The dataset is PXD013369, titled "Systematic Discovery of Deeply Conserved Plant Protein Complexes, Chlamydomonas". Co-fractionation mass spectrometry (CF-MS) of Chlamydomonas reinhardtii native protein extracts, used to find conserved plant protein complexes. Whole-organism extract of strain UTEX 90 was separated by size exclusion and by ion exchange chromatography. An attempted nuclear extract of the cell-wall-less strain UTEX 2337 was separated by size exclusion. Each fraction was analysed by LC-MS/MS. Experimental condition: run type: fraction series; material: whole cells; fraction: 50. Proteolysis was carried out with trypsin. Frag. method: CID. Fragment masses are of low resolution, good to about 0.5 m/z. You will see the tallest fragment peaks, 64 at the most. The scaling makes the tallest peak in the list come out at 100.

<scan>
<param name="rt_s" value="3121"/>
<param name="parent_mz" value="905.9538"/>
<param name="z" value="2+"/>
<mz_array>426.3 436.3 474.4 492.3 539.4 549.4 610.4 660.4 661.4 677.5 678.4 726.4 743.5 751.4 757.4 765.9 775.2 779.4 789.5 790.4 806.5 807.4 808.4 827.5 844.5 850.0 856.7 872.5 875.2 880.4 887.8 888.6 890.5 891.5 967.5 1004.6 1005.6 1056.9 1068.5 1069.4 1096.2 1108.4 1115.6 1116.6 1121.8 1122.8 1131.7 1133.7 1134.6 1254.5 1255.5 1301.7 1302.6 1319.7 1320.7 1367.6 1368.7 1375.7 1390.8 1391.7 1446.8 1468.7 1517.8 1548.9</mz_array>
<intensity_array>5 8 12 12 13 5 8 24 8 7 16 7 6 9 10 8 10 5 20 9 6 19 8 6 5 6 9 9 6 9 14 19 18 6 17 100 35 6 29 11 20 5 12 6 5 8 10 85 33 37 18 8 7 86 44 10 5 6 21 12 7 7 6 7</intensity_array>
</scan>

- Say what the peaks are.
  [(436.3, "y4"), (549.4, "y5"), (677.5, "y6"), (806.5, "y7"), (1004.6, "y9"), (1133.7, "y10"), (1319.7, "y11"), (1390.8, "y12"), (1548.9, "y14"), (775.2, "y14^2"), (856.7, "y15^2"), (492.3, "b5"), (678.4, "b6"), (807.4, "b7"), (1375.7, "b12"), (1446.8, "b13"), (1517.8, "b14"), (1115.6, "y10-H2O"), (1301.7, "y11-H2O"), (474.4, "b5-H2O"), (890.5, "b8-H2O"), (779.4, "a7"), (789.5, "b7-H2O or y7-NH3"), (808.4, "b7 13C"), (891.5, "b8-H2O 13C"), (1320.7, "y11 13C"), (1391.7, "y12 13C")]

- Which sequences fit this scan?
  VYGTAWETPEQLAAFK [99%]

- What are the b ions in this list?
  b5, b6, b7, b12, b13 and b14.

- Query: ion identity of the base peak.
  m/z 1004.6, ion y9, the last 9 residues (TPEQLAAFK), charge 1+.